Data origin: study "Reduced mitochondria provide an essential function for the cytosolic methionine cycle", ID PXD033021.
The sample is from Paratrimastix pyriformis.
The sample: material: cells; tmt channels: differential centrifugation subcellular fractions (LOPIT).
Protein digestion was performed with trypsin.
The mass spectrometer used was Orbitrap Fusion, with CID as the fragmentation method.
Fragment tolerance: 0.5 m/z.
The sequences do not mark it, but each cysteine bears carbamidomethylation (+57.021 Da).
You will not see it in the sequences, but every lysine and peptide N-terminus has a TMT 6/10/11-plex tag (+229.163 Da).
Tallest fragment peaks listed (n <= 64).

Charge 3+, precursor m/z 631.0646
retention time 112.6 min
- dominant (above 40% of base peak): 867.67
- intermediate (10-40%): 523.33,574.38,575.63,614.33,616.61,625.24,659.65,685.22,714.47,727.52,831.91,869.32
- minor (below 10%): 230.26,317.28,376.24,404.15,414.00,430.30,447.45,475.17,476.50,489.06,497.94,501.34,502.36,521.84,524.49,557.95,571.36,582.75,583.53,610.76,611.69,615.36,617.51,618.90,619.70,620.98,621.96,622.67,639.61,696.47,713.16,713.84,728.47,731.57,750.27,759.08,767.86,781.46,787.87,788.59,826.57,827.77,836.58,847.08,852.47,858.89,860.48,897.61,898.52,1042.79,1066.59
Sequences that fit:
  SLALLVATYRPTK (prob. 0.99)
Calculated mass: 1890.1708 Da; Bonds covered: 9 of 12; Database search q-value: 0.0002; From protein: Uncharacterized protein (PAPYR_8306, A0ABQ8UAZ4); Residues: 74-86; Protein's organism: Paratrimastix pyriformis; Neutral mass: 1890.172 Da; Residues whose order the peaks leave open: T8-R10, P11-T12
Peak identities:
- y3, 574.38
- p-H2O(3+), 625.24
- b5, 727.52
- b10(2+), 659.65
- b4, 614.33
- y1, 376.24
- y11(2+), 731.57
- b6, 826.57
- b3, 501.34
- b5+i, 728.47
- b7, 897.61
- b1, 317.28
- b2, 430.30
- y6(2+), 497.94
- b3+i, 502.36
- b7+i, 898.52